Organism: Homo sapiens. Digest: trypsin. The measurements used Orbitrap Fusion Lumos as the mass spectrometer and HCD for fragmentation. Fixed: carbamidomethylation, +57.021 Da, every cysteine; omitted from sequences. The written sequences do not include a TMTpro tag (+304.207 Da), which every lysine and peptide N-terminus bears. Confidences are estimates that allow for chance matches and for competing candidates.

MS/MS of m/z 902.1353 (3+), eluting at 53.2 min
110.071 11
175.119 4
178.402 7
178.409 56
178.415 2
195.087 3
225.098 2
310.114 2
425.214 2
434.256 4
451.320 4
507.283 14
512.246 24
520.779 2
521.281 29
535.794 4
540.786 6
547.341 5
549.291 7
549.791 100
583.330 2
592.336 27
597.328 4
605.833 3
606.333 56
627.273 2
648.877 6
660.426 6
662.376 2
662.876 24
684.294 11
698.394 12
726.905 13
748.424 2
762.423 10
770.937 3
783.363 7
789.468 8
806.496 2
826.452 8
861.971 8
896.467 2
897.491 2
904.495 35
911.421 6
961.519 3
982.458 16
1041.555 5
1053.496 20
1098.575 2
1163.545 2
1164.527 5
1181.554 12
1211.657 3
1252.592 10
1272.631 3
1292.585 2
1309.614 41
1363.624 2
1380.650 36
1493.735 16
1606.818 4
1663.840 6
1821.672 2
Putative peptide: ELLEDHGLLAGAQAAQVGDSYSR (99%)
PTMs: only the fixed ones
Formula: C110[13C]7H187N31[15N]2O40
Calculated mass: 2703.3789 Da
Precursor mass error: +1.9 ppm
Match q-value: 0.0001
Protein match: Probable ATP-dependent RNA helicase DHX34 (DHX34, Q14147)
Organism: Homo sapiens
Residues whose order the peaks leave open: Y21-S22
Ion assignments: 110.071 is immonium H | 175.119 is y1 | 195.087 is internal HG | 310.114 is internal DHG | 425.214 is y3 | 434.256 is b1 | 512.246 is y4 | 521.281 is b6^2 | 540.786 is b7-H2O^2 | 547.341 is b2 | 549.791 is b7^2 | 597.328 is b8-H2O^2 | 606.333 is b8^2 | 627.273 is y5 | 660.426 is b3 | 662.876 is b9^2 | 684.294 is y6 | 698.394 is b10^2 | 726.905 is b11^2 | 762.423 is b12^2 | 783.363 is y7 | 789.468 is b4 | 826.452 is b13^2 | 861.971 is b14^2 | 897.491 is b15^2 | 904.495 is b5 | 911.421 is y8 | 961.519 is b16^2 | 982.458 is y9 | 1041.555 is b6 | 1053.496 is y10 | 1098.575 is b7 | 1163.545 is y11-H2O | 1164.527 is y11-NH3 | 1181.554 is y11 | 1211.657 is b8 | 1252.592 is y12 | 1292.585 is y13-NH3 | 1309.614 is y13 | 1363.624 is y14-NH3 | 1380.650 is y14 | 1493.735 is y15 | 1606.818 is y16 | 1663.840 is y17